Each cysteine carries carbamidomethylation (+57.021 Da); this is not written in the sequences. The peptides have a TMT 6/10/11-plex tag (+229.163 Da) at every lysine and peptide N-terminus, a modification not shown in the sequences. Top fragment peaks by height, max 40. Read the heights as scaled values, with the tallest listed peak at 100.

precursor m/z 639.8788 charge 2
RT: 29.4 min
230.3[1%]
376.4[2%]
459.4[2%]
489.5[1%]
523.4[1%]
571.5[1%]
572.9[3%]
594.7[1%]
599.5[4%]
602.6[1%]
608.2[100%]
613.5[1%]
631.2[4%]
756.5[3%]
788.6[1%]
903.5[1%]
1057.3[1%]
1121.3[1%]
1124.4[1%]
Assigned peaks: 376.4 is y1+; 489.5 is y2+; 602.6 is y3+; 631.2 is p-H2O++
Call: NM(ox)GEILK
Assignment confidence: 0.90
Calculated monoisotopic mass: 1277.7419 Da; Precursor mass error: +0.9 ppm; Intensity explained: 6%; Cleavages seen: 3 of 6; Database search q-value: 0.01; Protein match: 2-iminobutanoate/2-iminopropanoate deaminase (RIDA, P52758); Organism: Homo sapiens; Precursor neutral mass: 1277.743 Da

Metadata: The sample analysed here came from Homo sapiens. Recorded for this sample: run type: fraction series; material: hiPSC-derived pancreatic endocrine cells and adult pancreatic islets (mixed in TMT pool); extract: basic pH reversed-phase peptide fraction. Digestion of the proteins employed trypsin. Mass spectrometer Orbitrap Fusion, fragmentation CID. Fragments were measured at unit resolution, so match them within 0.5 m/z.